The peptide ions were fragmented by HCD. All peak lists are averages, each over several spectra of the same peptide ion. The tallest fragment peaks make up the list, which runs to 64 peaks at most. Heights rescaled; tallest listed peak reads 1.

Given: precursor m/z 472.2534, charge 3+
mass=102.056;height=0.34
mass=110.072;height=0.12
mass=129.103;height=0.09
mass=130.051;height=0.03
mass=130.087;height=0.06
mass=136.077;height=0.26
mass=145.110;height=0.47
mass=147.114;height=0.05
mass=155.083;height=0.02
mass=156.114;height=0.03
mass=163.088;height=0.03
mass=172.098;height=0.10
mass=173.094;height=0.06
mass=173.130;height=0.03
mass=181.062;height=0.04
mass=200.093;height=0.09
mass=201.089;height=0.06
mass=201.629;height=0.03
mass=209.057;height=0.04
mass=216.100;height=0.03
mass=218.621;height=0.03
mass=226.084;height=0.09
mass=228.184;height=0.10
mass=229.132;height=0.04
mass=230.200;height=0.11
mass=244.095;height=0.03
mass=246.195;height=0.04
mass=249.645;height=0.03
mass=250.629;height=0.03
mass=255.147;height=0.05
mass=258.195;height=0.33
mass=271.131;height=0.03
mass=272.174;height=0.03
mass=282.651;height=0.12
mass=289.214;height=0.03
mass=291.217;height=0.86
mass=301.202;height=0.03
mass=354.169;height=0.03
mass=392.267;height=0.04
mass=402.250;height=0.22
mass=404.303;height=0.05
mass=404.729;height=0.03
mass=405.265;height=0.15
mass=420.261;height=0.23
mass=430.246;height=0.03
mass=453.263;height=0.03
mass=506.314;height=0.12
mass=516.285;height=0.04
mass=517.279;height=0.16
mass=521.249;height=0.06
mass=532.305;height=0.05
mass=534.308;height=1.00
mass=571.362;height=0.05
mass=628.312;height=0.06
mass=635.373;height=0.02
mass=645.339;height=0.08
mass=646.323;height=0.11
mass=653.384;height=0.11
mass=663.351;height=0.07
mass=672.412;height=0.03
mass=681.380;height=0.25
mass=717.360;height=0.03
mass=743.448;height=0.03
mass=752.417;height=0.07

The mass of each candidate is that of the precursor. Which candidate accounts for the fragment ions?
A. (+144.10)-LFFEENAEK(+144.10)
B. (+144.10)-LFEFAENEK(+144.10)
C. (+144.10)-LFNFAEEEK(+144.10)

The answer is (+144.10)-LFEFAENEK(+144.10), option B.

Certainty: very strong
Annotation: 102.056 -> immonium E, 145.110 -> intact tag, 173.094 -> int(AE-CO), 201.089 -> int(AE), 201.629 -> y2-H2O^2+, 216.100 -> int(EN-CO), 226.084 -> int(EN-H2O), 230.200 -> a1, 244.095 -> int(EN), 258.195 -> b1, 291.217 -> y1, 402.250 -> y2-H2O, 405.265 -> b2, 420.261 -> y2, 506.314 -> a3, 517.279 -> y3-NH3, 534.308 -> b3, 645.339 -> y4-H2O, 646.323 -> y4-NH3, 653.384 -> a4, 663.351 -> y4, 681.380 -> b4, 717.360 -> y5-NH3, 752.417 -> b5